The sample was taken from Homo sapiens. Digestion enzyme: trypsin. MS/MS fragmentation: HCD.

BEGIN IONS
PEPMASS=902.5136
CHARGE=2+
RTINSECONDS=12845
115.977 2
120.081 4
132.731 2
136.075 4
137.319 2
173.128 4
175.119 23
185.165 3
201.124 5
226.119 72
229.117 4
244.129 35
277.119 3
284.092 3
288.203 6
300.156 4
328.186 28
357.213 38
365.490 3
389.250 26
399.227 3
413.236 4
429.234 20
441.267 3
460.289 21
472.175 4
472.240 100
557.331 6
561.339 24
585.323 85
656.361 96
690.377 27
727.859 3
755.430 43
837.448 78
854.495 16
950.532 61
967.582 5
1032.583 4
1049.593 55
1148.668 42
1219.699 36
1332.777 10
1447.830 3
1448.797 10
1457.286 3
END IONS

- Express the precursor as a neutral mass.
  1803.013 Da, obtained as 2 × (m/z − 1.00728).

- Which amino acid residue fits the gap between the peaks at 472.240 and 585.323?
  The gap amounts to 113.083; the matching residue is leucine or isoleucine (L/I) at residue mass 113.084.

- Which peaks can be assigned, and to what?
  120.081 = immonium F, 175.119 = y1, 201.124 = internal-LD-CO, 226.119 = b2-H2O, 229.117 = internal-LD, 244.129 = b2, 277.119 = internal-FE, 288.203 = y2, 300.156 = internal-DLA, 328.186 = internal-VLD, 357.213 = b3, 389.250 = y3, 413.236 = internal-LDLA, 441.267 = internal-VLDL, 460.289 = y4, 472.240 = b4, 557.331 = a5, 561.339 = y5, 585.323 = b5, 656.361 = b6, 690.377 = y6, 755.430 = b7, 837.448 = y7, 854.495 = b8, 950.532 = y8, 967.582 = b9, 1032.583 = y9-NH3, 1049.593 = y9, 1148.668 = y10, 1219.699 = y11, 1332.777 = y12, 1447.830 = y13

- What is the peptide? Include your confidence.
  (+43.01)-TVLDLAVVLFETATLR
Certainty: confident, 99%

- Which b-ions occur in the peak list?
  b2, b3, b4, b5, b6, b7, b8 and b9.

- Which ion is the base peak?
  The peak at m/z 472.240 belongs to b4, i.e. the first 4 residues (TVLD), charge 1+.

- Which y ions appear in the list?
  y1, y2, y3, y4, y5, y6, y7, y8, y9, y10, y11, y12 and y13.